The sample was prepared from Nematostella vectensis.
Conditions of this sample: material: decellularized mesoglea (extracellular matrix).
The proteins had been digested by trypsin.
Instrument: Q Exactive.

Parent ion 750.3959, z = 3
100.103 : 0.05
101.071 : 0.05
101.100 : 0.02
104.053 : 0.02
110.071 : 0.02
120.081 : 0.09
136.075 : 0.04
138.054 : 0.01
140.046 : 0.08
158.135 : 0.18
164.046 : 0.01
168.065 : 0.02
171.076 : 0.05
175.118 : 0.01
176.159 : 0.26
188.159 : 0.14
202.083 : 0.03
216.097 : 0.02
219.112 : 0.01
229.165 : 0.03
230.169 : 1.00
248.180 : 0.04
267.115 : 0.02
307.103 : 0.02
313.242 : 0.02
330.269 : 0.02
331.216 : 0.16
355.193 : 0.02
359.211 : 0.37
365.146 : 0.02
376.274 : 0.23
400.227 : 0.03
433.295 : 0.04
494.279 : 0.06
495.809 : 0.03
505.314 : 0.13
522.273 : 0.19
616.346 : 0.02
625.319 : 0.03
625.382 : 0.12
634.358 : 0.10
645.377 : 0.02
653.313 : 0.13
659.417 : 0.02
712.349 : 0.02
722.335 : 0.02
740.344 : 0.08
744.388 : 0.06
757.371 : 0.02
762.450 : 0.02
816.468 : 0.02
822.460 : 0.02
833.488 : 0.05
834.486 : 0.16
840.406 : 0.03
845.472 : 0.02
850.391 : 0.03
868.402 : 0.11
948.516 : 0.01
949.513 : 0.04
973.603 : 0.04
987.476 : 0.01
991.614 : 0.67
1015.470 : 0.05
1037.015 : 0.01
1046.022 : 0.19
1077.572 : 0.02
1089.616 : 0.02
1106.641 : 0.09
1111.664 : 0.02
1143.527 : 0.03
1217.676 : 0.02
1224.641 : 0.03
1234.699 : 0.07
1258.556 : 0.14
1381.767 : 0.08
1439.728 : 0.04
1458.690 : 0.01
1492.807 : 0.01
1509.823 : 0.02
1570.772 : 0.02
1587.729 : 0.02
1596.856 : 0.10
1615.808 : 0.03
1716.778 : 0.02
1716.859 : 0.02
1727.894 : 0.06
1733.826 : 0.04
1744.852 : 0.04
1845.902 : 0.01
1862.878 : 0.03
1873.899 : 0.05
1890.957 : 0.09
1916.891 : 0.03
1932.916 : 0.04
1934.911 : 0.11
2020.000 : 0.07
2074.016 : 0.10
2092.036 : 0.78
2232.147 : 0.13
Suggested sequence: [TMT6plex]-EYMSQFQDK[TMT6plex]EEK[TMT6plex] [99%]
Modifications: a TMT 6/10/11-plex tag on the N-terminus, a TMT 6/10/11-plex tag on K9 and a TMT 6/10/11-plex tag on K12
Calculated monoisotopic mass: 2248.1654 Da
Backbone bonds with an ion: 11 of 11
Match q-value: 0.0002
Source protein: Septin (NEMVEDRAFT_v1g169560, A7SE59)
Position in protein: 332-343
Identified fragments:
y1 376.274
y2 505.314
y3 634.358
y4 991.614
y5 1106.641
y6 1234.699
y7 1381.767
y8 1509.823
y9 1596.856
y10 1727.894
y11 1890.957
b1 359.211
b2 522.273
b3 653.313
b4 740.344
b5 868.402
b6 1015.470
b7 1143.527
b8 1258.556
b9 1615.808
b10 1744.852
b11 1873.899
y3-H2O 616.346
y4-H2O 973.603
y5-NH3 1089.616
y6-NH3 1217.676
y8-NH3 1492.807
b4-H2O 722.335
b5-H2O 850.391
a1 331.216
a2 494.279
a3 625.319
a4 712.349
a5 840.406
a6 987.476
a10 1716.859
a11 1845.902
precursor-H2O 3+ 744.388
int(SQ) 216.097
Imm-Q 101.071
Imm-M 104.053
Imm-F 120.081
Imm-Y 136.075
intact tag 230.169